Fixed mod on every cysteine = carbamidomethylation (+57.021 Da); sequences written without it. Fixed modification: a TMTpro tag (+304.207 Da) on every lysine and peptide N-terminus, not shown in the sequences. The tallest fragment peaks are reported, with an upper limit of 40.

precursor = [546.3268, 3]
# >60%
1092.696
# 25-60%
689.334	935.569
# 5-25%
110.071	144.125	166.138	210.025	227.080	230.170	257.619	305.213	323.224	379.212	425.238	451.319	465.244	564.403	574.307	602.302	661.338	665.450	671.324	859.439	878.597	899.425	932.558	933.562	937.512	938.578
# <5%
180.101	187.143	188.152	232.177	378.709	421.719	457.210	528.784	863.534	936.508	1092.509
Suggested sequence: CHSLGLTLK
ID confidence: 99%
PTMs: only the fixed ones; Precursor mass error: -2.5 ppm; Matched intensity: 38%; Backbone bonds with an ion: 7 of 8; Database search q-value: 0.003; Order not fixed by the main ion series: L4-G5
Peak annotations:
451.319 y_1
564.403 y_2
665.450 y_3
465.244 b_1
602.302 b_2
689.334 b_3
859.439 b_5
671.324 b_3-H2O
574.307 a_2
661.338 a_3
110.071 imm H
305.213 tag ion

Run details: Proteolytic enzyme: trypsin. Mass spectrometer used: Orbitrap Exploris 480. The software merged each recognised isotope cluster into one peak at charge 1.